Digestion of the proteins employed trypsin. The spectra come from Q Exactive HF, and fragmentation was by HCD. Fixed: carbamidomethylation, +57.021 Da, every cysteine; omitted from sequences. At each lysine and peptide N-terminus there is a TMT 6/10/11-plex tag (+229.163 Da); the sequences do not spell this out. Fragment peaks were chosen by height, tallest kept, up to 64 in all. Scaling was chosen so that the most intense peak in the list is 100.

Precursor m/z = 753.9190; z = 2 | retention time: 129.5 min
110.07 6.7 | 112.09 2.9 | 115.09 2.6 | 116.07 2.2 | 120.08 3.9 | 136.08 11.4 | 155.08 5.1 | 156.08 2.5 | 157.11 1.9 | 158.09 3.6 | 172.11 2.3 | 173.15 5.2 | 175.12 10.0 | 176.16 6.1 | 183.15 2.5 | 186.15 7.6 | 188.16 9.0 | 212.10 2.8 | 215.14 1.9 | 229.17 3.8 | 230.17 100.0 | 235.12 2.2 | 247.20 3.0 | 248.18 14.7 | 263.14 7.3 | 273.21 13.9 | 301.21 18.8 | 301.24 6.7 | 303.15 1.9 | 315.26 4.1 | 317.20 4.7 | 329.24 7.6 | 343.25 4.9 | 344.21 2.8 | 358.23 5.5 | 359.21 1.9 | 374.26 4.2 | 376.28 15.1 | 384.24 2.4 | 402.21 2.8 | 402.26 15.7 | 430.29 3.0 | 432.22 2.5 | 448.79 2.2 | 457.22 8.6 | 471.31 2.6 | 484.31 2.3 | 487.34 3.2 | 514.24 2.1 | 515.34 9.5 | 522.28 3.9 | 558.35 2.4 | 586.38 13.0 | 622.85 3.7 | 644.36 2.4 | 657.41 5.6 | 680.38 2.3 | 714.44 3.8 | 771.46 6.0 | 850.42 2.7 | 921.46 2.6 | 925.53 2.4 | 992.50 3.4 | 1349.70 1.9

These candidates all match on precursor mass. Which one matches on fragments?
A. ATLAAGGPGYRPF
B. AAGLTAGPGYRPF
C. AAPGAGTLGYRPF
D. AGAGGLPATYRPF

Option A.

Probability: 0.99
Peak assignments:
230.17	cleaved tag
301.21	b1
402.26	b2
273.21	a1
586.38	b4
136.08	imm. Y
515.34	b3
263.14	y2
771.46	b7
657.41	b5
374.26	a2
120.08	imm. F
714.44	b6
622.85	b11^2
992.50	y10
487.34	a3
112.09	imm. R-NH3
402.21	y3-NH3
212.10	int(GGP)
850.42	y8
921.46	y9
384.24	b2-H2O
925.53	b9